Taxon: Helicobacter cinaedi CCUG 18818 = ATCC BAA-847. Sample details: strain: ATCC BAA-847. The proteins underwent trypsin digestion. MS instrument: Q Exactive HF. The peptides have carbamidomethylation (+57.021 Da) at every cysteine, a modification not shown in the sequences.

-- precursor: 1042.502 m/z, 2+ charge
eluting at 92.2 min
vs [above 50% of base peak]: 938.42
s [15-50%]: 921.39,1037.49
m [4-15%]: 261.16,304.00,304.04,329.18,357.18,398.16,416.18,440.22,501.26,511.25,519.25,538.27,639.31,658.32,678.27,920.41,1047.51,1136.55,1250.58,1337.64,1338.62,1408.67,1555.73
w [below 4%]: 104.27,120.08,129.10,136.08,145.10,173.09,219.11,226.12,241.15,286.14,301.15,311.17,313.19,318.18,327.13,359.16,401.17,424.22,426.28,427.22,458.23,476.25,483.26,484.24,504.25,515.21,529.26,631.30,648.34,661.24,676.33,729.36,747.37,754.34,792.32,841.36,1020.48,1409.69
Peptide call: ATAN[Deamidated]GIFASNVVPSDTNYNK
How sure: 0.99
Elemental formula: C90H138N24O33
Monoisotopic mass: 2082.9858 Da
Share of listed intensity explained: 81%
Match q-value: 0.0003
From protein: Methyl-accepting chemotaxis protein (HCBAA847_2185, A0AAI8MPP3)
Protein's organism: Helicobacter cinaedi
Precursor neutral mass: 2082.989 Da
Identified fragments: y2 +NK (261.16) | y3 +Y (424.22) | y4 +N (538.27) | y5 +T (639.31) | y6 +D (754.34) | y7 +S (841.36) | y8 +P (938.42) | y9 +V (1037.49) | y10 +V (1136.55) | y11 +N (1250.58) | y12 +S (1337.64) | y13 +A (1408.67) | y14 +F (1555.73) | b2 +AT (173.09) | b4 +AN[Deamidated] (359.16) | b5 +G (416.18) | b6 +I (529.26) | b7 +F (676.33) | b8 +A (747.37) | b11 +SNV (1047.51) | y1-H2O (129.10) | y8-H2O (920.41) | y8-NH3 (921.39) | y9-NH3 (1020.48) | b3-H2O (226.12) | b5-H2O (398.16) | b6-H2O (511.25) | b7-H2O (658.32) | b8-H2O (729.36) | a2 (145.10) | a6 (501.26) | int FA (219.11) | int N[Deamidated]GI (286.14) | int SNV (301.15) | int NVV (313.19) | int GIF (318.18) | int AN[Deamidated]GI (357.18) | int PSDT (401.17) | int PSDTN (515.21) | int PSDTNY (678.27) | immonium F (120.08) | immonium Y (136.08)